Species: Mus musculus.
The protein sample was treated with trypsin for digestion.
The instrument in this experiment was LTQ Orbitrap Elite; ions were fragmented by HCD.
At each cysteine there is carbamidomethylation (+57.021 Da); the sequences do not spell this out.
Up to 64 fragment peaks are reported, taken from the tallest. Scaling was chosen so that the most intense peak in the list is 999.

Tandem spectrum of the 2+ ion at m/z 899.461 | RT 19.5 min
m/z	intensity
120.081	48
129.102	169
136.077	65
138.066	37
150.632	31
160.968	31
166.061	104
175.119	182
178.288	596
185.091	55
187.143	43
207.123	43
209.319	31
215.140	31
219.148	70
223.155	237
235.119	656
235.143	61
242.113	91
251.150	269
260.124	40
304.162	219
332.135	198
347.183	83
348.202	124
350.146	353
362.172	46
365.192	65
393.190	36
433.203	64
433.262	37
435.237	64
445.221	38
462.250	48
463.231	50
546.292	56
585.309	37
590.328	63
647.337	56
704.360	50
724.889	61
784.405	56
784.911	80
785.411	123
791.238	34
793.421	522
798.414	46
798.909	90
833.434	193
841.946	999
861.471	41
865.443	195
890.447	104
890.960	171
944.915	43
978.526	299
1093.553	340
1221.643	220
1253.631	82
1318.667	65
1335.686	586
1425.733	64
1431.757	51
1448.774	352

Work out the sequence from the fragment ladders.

The precursor ion (m/z 899.461, charge 2+) has a neutral mass of 1796.907 Da.

Beginning at water plus a proton (19.018), read the y ions from the C-terminus:
y1 175.119: +156.101 = R
y2 304.162: +129.043 = E
y3 433.203: +129.041 = E
y4 546.292: +113.089 = L/I
y5 647.337: +101.045 = T
y7 865.443: +218.106 = a gap that fits A + F (order open)
y8 978.526: +113.083 = L/I
y9 1093.553: +115.027 = D
y10 1221.643: +128.090 = K
y11 1335.686: +114.043 = N
y12 1448.774: +113.088 = L/I
MH+ exceeds the last y ion by 349.14, corresponding to a gap that fits W + Y (order open)

b ions in order from the N-terminus, measured from a proton (1.007):
b? 350.146: +349.139 = a gap that fits W + Y (order open)
b? 463.231: +113.085 = L/I

From these steps alone: (349.139 Da)LNKDL(218.106 Da)TLEER. L = Leu or Ile.

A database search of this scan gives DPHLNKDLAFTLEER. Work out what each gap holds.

- DPH: calculated 349.139, observed 349.139
- AF: calculated 218.106, observed 218.106
Total: 1796.906 Da calculated, 1796.907 Da from the precursor.

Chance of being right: 0.99
Assignments:
175.119  y1
304.162  y2
433.203  y3
546.292  y4
647.337  y5
865.443  y7
978.526  y8
1093.553  y9
1221.643  y10
1335.686  y11
1448.774  y12
724.889  y12^2
793.421  y13^2
841.946  y14^2
350.146  b3
463.231  b4
1318.667  y11-NH3
1431.757  y12-NH3
784.911  y13-NH3^2
833.434  y14-NH3^2
332.135  b3-H2O
445.221  b4-H2O
185.091  a2
435.237  a4
890.447  prec-H2O^2
187.143  int. TL-CO
207.123  int. PH-CO
215.140  int. TL
223.155  int. HL-CO
235.119  int. PH
251.150  int. HL
348.202  int. PHL
365.192  int. HLN
120.081  imm. F
785.411  y13-NH3^2 isotope